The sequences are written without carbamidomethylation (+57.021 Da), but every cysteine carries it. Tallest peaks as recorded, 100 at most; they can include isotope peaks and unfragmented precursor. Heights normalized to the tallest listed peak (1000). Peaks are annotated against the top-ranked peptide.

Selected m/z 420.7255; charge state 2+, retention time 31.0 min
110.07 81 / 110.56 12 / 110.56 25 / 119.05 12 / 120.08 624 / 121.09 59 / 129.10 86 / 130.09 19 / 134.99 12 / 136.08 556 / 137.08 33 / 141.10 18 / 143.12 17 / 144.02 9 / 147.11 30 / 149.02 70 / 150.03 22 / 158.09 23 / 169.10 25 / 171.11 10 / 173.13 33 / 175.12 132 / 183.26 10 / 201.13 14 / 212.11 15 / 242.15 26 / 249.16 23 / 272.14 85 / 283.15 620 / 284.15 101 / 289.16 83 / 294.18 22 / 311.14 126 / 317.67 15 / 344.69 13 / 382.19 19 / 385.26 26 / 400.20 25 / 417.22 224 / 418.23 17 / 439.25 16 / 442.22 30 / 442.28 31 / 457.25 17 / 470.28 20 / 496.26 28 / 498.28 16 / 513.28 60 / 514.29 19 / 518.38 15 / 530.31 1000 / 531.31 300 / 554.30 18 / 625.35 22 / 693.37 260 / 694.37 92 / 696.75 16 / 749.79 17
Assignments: y1 (175.12); y2 (289.16); y3 (417.22); y4 (530.31); y5 (693.37); b2 (311.14); y1-NH3 (158.09); y2-NH3 (272.14); y3-NH3 (400.20); y4-NH3 (513.28); a2 (283.15); internal LQ (242.15); imm(F) (120.08); imm(Y) (136.08); imm(F)+i (121.09); imm(Y)+i (137.08); a2+i (284.15); y3+i (418.23); y4-NH3+i (514.29); y4+i (531.31); y5+i (694.37)
Putative peptide: FYLQNR [99%]
Mods: none
Elemental formula: C39H57N11O10
Calculated mass: 839.4290 Da
Precursor mass error: +8.9 ppm
Bonds covered: 5 of 5
Organism: Homo sapiens
Precursor neutral mass: 839.436 Da
Residues the ladder does not order: none

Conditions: The sample originates from Homo sapiens. The proteins were cleaved with trypsin. Fragmentation method: HCD.